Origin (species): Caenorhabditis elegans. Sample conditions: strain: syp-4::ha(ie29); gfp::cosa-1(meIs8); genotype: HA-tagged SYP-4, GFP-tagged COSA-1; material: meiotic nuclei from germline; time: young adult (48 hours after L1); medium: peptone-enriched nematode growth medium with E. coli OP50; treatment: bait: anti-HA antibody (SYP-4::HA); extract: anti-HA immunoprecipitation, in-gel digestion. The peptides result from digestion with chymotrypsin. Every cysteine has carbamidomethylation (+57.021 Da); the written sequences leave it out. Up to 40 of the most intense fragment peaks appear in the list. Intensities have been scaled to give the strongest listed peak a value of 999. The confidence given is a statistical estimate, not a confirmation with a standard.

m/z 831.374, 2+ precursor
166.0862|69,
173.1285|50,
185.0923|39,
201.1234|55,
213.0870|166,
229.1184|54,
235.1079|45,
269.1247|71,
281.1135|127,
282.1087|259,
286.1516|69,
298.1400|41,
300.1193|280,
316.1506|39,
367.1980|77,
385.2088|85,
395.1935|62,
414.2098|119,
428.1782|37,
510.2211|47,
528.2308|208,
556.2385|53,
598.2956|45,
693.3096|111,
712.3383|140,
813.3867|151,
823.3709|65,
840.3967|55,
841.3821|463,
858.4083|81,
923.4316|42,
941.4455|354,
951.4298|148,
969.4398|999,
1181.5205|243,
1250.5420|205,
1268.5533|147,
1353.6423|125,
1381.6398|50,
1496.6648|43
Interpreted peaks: 166.0862 y1 | 173.1285 internal SI-CO | 185.0923 internal PS | 201.1234 internal SI | 213.0870 internal PD | 229.1184 internal ID | 269.1247 b2-NH3 | 281.1135 y2 | 282.1087 internal PDS-H2O | 286.1516 b2 | 298.1400 internal DSI-H2O | 300.1193 internal PDS | 316.1506 internal DSI | 414.2098 b3 | 428.1782 internal PSNE | 528.2308 internal PDSID | 556.2385 internal PSNEQ | 598.2956 b5 | 693.3096 y6 | 712.3383 b6 | 813.3867 a7 | 823.3709 b7-H2O | 841.3821 b7 | 941.4455 a8 | 951.4298 b8-H2O | 969.4398 b8 | 1181.5205 b10 | 1250.5420 b11-H2O | 1268.5533 b11 | 1353.6423 a12 | 1381.6398 b12 | 1496.6648 b13
Match: ERQPSNEQPDSIDF (0.99)
PTMs: none | Elemental formula: C69H104N20O28 | Theoretical neutral mass: 1660.7329 Da | Bond coverage: 10 of 13 | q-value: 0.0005 | Organism: Caenorhabditis elegans | Stretches of unproven order: E1-R2, P4-S5, P9-D10